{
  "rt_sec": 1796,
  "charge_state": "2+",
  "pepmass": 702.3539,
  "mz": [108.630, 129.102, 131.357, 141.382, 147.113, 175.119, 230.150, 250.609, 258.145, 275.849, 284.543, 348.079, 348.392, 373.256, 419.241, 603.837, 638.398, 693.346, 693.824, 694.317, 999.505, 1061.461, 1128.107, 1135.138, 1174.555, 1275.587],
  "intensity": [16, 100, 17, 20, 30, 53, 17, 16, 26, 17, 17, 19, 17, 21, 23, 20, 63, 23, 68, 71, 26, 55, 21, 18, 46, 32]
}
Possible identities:
1. KTIGNEIQDEEK [0.90]
PTMs: none
Elemental formula: C58H98N16O24
Calculated mass: 1402.6940 Da
Intensity explained: 42%
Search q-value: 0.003
Source protein: Mitochondrial import receptor subunit TOM5 homolog (Mp_4g12900, A0AAF6B9C0)
Residues: 13-24
Organism: Marchantia polymorpha
Measured neutral mass: 1402.693 Da
Fragment annotation: y1-H2O at 129.102; y1 at 147.113; b2 at 230.150; y2-H2O at 258.145; parent-H2O++ at 693.346; b9 at 999.505; y9 at 1061.461; y10 at 1174.555; y11 at 1275.587

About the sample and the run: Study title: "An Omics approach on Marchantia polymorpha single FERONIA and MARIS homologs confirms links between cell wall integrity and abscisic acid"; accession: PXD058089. The sample material stems from Marchantia polymorpha. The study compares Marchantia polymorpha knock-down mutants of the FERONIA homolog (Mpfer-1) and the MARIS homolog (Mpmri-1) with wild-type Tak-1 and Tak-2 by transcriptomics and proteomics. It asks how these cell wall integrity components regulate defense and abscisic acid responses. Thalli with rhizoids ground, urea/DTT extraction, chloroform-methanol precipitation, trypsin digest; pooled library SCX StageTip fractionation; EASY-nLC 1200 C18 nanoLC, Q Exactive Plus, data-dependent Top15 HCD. The sample: run type: fraction series; material: thallus with rhizoids; pooled conditions: Tak-1, Tak-2, Mpfer-1, Mpmri-1; extract: strong cation exchange fractionation; fraction: SCX fraction 7. Peptides were produced with trypsin as the protease. Fragmentation: HCD; instrument: Q Exactive Plus.